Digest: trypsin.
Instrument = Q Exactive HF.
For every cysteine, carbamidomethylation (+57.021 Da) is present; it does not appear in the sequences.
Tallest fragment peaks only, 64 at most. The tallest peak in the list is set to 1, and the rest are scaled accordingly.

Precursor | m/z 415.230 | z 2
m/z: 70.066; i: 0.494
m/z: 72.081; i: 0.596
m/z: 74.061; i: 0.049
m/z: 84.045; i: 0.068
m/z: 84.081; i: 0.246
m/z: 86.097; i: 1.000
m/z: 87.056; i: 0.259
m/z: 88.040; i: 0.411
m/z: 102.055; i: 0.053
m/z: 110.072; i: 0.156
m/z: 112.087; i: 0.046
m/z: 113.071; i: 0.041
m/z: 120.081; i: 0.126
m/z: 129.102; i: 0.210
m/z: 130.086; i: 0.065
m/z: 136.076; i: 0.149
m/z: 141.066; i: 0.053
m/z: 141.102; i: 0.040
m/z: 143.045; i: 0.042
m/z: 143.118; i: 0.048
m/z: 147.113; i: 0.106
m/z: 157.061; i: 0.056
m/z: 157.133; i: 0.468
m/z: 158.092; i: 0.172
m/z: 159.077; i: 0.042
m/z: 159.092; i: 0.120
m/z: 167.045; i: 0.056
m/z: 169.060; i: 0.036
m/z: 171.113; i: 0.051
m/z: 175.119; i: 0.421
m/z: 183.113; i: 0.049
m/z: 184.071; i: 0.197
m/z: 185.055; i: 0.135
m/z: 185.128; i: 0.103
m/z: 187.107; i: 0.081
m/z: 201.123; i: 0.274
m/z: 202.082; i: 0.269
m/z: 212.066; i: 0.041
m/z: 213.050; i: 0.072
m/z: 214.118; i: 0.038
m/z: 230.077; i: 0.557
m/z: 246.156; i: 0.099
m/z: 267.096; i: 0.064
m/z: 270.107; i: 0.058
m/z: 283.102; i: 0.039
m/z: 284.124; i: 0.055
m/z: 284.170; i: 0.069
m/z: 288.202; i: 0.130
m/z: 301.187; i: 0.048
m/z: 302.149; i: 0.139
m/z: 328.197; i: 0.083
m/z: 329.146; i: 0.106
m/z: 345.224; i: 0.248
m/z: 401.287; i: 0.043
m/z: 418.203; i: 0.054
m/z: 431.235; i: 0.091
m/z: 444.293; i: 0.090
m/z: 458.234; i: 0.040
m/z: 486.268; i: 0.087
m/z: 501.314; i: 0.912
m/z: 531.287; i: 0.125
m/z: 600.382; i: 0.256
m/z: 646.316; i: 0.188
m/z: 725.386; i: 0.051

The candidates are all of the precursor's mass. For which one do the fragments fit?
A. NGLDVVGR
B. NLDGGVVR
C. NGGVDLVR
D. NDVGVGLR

D, sequence NDVGVGLR. Matching b and y ions: 1 for A, 1 for B, 2 for C and 8 for D.

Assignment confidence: 0.99
Annotated peaks: 175.12 y1 +R, 288.20 y2 +L, 345.22 y3 +G, 444.29 y4 +V, 501.31 y5 +G, 600.38 y6 +V, 230.08 b2 +ND, 329.15 b3 +V, 158.09 y1-NH3, 328.20 y3-NH3, 212.07 b2-H2O, 213.05 b2-NH3, 87.06 a1, 202.08 a2, 143.12 internal-GL-CO, 171.11 internal-GL, 214.12 internal-GVG, 72.08 imm(V), 86.10 imm(L/I), 88.04 imm(D), 112.09 imm(R-NH3)